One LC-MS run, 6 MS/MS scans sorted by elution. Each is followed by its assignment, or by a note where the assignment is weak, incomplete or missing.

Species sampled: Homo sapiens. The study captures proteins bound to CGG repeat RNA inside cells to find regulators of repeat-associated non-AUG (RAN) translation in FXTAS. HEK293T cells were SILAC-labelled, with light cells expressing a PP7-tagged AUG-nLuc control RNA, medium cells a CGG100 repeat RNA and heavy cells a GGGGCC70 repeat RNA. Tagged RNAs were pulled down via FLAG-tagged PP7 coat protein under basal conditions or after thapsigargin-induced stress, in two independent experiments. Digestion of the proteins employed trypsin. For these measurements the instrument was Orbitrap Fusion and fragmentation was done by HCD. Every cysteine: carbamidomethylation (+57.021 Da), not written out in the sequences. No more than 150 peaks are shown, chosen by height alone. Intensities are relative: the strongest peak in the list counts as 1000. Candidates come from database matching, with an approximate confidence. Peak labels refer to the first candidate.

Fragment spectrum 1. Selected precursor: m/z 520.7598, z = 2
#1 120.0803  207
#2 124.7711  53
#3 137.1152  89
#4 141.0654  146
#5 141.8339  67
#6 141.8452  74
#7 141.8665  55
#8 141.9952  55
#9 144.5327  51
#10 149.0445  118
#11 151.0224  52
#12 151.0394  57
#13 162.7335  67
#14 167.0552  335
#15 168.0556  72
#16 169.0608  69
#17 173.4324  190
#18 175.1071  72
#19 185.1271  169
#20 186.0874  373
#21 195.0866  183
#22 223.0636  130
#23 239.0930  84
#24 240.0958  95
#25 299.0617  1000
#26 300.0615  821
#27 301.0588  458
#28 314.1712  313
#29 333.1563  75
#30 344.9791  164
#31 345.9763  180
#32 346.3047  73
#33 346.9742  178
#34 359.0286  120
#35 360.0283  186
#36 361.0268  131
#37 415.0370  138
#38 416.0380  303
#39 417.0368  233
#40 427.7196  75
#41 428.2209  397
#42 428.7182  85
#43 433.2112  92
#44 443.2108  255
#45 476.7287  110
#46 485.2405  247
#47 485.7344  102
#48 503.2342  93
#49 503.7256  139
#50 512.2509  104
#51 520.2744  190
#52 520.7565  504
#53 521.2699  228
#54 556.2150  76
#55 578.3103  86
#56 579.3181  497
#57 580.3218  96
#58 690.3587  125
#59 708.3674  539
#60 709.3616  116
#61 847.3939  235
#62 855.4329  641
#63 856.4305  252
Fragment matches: 185.1271 y1 +R[+10.0083], 314.1712 y2 +E, 443.2108 y3 +E, 579.3181 y4 +K[+8.0142], 708.3674 y5 +E, 855.4329 y6 +F, 428.2209 y6++, 485.2405 y7++ +N, 186.0874 b2 +AN, 333.1563 b3 +F, 690.3587 y5-H2O, 476.7287 y7-NH3++, 512.2509 prec-NH3++, 520.7565 prec++, 120.0803 F immonium, 428.7182 y6++ isotope, 580.3218 y4 isotope, 856.4305 y6 isotope
Proposed sequence: ANFEK[+8.0142]EER[+10.0083]
Match confidence: 0.99
Alternatives: n/a
Share of listed intensity explained: 40% | Bond coverage: 7 of 7 | Source protein: CWF19-like protein 2 (CWF19L2, Q2TBE0) | Protein's organism: Homo sapiens

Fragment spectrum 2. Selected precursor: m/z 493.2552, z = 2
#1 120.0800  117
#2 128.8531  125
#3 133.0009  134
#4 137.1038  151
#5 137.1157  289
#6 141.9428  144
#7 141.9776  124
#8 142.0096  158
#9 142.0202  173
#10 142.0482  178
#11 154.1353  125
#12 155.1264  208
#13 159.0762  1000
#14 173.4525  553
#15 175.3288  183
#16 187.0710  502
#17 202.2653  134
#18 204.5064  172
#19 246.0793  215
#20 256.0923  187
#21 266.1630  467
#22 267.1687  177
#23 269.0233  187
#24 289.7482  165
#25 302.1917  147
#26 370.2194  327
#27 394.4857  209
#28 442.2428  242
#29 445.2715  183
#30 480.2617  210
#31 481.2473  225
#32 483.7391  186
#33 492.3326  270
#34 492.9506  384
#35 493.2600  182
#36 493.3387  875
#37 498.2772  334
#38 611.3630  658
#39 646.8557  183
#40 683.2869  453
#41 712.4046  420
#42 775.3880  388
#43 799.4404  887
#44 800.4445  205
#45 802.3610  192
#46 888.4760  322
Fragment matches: 155.1264 y1 +K[+8.0142], 370.2194 y3 +SQ, 498.2772 y4 +Q, 611.3630 y5 +L, 712.4046 y6 +T, 799.4404 y7 +S, 187.0710 b2 +DA, 137.1157 y1-H2O, 266.1630 y2-NH3, 480.2617 y4-H2O, 481.2473 y4-NH3, 256.0923 b3-H2O, 159.0762 a2, 267.1687 y2-NH3 isotope, 800.4445 y7 isotope
Proposed sequence: DASTLQSQK[+8.0142]
Match confidence: 0.99
Alternatives: n/a
Share of listed intensity explained: 46% | Bond coverage: 6 of 8 | Source protein: High mobility group nucleosome-binding domain-containing protein 4 (HMGN4, O00479) | Protein's organism: Homo sapiens

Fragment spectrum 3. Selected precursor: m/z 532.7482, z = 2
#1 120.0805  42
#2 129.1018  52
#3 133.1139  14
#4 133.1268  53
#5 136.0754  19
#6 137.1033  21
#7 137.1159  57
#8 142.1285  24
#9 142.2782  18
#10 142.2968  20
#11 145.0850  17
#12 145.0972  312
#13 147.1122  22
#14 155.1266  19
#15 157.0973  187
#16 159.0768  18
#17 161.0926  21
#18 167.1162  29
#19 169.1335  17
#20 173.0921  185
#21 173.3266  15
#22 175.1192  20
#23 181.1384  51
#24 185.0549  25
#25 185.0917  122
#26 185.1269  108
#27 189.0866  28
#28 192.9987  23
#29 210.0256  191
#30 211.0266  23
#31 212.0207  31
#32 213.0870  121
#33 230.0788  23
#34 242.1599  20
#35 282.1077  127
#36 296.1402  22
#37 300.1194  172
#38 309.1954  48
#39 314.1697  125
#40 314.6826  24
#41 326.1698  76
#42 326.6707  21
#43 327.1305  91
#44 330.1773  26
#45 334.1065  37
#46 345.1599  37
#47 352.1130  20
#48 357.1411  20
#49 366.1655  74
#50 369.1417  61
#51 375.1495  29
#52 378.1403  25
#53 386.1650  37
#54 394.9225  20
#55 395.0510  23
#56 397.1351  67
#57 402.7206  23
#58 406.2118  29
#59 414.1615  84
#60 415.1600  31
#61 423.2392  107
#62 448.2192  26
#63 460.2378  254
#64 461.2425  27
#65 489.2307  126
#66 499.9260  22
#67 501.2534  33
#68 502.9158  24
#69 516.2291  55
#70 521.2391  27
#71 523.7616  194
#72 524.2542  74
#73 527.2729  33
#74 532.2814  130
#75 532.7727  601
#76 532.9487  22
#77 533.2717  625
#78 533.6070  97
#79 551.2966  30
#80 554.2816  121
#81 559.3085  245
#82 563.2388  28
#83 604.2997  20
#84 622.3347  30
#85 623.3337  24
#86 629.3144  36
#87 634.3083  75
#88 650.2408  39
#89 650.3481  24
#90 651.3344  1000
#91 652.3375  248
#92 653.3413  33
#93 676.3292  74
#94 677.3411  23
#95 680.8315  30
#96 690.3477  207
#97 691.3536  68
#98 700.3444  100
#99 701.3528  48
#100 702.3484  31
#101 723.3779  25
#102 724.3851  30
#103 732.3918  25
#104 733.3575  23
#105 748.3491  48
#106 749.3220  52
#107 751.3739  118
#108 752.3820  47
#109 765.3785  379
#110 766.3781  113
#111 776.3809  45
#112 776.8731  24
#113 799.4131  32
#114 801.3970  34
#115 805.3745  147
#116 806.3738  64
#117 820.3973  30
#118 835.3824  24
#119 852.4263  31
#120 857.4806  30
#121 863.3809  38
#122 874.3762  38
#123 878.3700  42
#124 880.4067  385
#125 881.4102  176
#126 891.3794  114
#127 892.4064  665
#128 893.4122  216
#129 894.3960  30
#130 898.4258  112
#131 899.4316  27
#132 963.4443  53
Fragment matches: 181.1384 y1 +R[+6.0201], 309.1954 y2 +Q, 423.2392 y3 +N, 554.2816 y4 +M, 651.3344 y5 +P, 326.1698 y5++, 765.3785 y6 +N, 880.4067 y7 +D, 489.2307 y8++ +P, 185.0917 b2 +SP, 300.1194 b3 +D, 414.1615 b4 +N, 406.2118 y3-NH3, 634.3083 y5-NH3, 748.3491 y6-NH3, 863.3809 y7-NH3, 282.1077 b3-H2O, 397.1351 b4-NH3, 157.0973 a2, 386.1650 a4, 327.1305 PDN internal, 326.6707 y5++ isotope, 652.3375 y5 isotope, 653.3413 y5 2nd isotope, 766.3781 y6 isotope, 881.4102 y7 isotope
Proposed sequence: SPDNPMNQR[+6.0201]
Match confidence: 0.99
Alternatives: n/a
Share of listed intensity explained: 34% | Bond coverage: 8 of 8 | Source protein: Coiled-coil domain-containing protein 124 (CCDC124, Q96CT7) | Protein's organism: Homo sapiens

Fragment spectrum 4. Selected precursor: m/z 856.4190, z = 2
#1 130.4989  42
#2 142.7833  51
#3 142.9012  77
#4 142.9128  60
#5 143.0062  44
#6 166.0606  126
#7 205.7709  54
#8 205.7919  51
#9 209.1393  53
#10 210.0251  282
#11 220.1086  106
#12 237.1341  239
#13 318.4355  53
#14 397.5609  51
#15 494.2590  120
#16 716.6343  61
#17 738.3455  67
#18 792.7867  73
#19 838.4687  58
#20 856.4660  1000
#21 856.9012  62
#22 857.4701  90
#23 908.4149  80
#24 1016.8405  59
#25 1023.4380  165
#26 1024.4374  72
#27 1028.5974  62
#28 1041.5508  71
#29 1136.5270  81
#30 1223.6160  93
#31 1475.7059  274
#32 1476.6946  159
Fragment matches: 494.2590 y4, 908.4149 y8, 1023.4380 y9 +N[+0.9840], 1136.5270 y10 +I, 1475.7059 y13 +PEI, 738.3455 y13++, 237.1341 b2 +VH, 209.1393 a2, 1024.4374 y9 isotope
Proposed sequence: VHPEIIN[+0.9840]ENGNPSYK
Match confidence: 0.70
Alternatives: VHPEIINEN[+0.9840]GNPSYK (confidence 0.15); something else (confidence 0.15)
These differ only in where the modification sits.
Source protein: Thioredoxin domain-containing protein 12 (TXNDC12, O95881) | Protein's organism: Homo sapiens

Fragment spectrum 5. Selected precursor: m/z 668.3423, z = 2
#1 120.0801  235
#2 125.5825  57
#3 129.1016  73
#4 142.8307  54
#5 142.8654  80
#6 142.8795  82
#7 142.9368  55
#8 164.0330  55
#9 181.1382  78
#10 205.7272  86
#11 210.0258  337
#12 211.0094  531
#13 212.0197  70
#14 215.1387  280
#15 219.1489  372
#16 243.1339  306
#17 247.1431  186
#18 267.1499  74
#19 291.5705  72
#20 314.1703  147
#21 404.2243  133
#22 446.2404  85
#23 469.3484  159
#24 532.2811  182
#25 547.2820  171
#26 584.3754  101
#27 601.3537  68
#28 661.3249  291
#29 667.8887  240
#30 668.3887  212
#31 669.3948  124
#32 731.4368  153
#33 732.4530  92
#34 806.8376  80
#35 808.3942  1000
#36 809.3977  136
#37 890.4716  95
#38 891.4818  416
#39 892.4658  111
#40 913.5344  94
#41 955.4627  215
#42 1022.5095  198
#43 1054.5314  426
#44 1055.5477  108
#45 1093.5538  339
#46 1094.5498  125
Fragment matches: 181.1382 y1 +R[+6.0201], 469.3484 y4 +GVK[+4.0251], 584.3754 y5 +D, 731.4368 y6 +F, 891.4818 y7 +C, 446.2404 y7++, 1022.5095 y8 +M, 1093.5538 y9 +A, 547.2820 y9++, 243.1339 b2 +LE, 314.1703 b3 +A, 215.1387 a2, 120.0801 F immonium, 1094.5498 y9 isotope
Proposed sequence: LEAMCFDGVK[+4.0251]R[+6.0201]
Match confidence: 0.99
Alternatives: n/a
Share of listed intensity explained: 33% | Bond coverage: 7 of 10 | Source protein: Eukaryotic translation initiation factor 1A, X-chromosomal (EIF1AX, P47813) | Protein's organism: Homo sapiens

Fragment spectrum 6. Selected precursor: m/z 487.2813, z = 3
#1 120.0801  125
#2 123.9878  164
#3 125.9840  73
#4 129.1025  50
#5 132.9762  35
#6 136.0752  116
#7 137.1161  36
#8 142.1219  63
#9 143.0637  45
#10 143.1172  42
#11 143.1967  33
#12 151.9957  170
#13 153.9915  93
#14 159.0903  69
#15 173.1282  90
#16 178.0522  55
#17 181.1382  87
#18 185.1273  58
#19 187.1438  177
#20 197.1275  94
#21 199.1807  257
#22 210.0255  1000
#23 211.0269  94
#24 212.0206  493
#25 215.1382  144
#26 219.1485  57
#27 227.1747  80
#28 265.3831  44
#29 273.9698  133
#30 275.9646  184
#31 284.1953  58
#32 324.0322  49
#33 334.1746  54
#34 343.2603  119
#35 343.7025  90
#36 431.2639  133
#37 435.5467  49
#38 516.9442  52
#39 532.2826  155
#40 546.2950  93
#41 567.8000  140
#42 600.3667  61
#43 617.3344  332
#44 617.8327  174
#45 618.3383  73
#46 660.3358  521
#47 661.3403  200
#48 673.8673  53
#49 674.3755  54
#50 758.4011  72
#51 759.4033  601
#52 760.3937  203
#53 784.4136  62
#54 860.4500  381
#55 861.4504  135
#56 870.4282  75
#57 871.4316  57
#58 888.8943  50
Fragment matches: 181.1382 y1 +R[+6.0201], 343.2603 y2 +R[+6.0201], 343.7025 y5++ +DLD, 532.2826 y8++ +YVD, 567.8000 y9++ +A, 617.3344 y10++ +V, 227.1747 b2 +LI, 199.1807 a2, 136.0752 Y immonium, 617.8327 y10++ isotope, 618.3383 y10++ 2nd isotope
Proposed sequence: LIVAYVDDLDR[+6.0201]R[+6.0201]
Match confidence: 0.99
Alternatives: n/a
Share of listed intensity explained: 20% | Bond coverage: 6 of 11 | Source protein: Transcription elongation regulator 1 (TCERG1, O14776) | Protein's organism: Homo sapiens